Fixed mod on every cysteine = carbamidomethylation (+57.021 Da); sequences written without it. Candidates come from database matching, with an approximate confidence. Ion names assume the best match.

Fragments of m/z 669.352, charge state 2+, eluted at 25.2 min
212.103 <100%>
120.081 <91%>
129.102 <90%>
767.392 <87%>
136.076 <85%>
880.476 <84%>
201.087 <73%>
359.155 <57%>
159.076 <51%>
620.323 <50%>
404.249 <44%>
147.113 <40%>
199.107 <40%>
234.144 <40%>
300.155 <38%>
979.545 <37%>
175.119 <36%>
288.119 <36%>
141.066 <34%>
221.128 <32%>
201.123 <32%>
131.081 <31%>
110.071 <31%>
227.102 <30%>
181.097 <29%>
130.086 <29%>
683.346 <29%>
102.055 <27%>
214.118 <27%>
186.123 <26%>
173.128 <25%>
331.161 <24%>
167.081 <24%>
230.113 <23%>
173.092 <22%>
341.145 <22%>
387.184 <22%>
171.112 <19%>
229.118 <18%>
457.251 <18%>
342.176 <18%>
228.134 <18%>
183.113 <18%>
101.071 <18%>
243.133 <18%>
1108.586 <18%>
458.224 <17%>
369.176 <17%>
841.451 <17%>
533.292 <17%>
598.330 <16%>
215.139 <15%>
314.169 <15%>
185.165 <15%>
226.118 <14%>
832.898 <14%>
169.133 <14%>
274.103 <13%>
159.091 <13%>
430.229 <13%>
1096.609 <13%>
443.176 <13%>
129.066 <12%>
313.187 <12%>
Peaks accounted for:
* 147.113 = y1 +K
* 234.144 = y2 +S
* 404.249 = y4 +GL
* 533.292 = y5 +E
* 620.323 = y6 +S
* 767.392 = y7 +F
* 880.476 = y8 +I
* 979.545 = y9 +V
* 1108.586 = y10 +E
* 159.076 = b2 +AS
* 230.113 = b3 +A
* 359.155 = b4 +E
* 458.224 = b5 +V
* 129.102 = y1-H2O
* 130.086 = y1-NH3
* 141.066 = b2-H2O
* 212.103 = b3-H2O
* 341.145 = b4-H2O
* 131.081 = a2
* 331.161 = a4
* 430.229 = a5
* 171.112 = internal-GL
* 173.092 = internal-AE-CO
* 173.128 = internal-LS-CO
* 183.113 = internal-LS-H2O
* 201.087 = internal-AE
* 201.123 = internal-LS
* 229.118 = internal-EV
* 274.103 = internal-SEG
* 288.119 = internal-SAE
* 300.155 = internal-AEV
* 387.184 = internal-SAEV
* 102.055 = immonium E
* 120.081 = immonium F
Possible sequences:
  ASAEVIFSEGLSK, 0.99
PTMs: none | Molecular formula: C59H96N14O21 | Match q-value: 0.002 | From protein: Extracellular solute-binding protein family 1 (Cthe_1020, A3DE73) | Position in protein: 410-422 | Precursor neutral mass: 1336.689 Da | Cleavage: one end was not made by the enzyme | Order taken from the database: A1-S2, G10-L11

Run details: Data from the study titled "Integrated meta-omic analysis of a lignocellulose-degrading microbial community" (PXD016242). Experimental condition: organism: SEM1b microbial consortium (Ruminiclostridium thermocellum, Coprothermobacter proteolyticus, Methanothermobacter thermautotrophicus and others); material: cells from culture; medium: spruce cellulose medium; time: 13 h. Proteins were proteolysed with trypsin. Acquired on Q Exactive with HCD.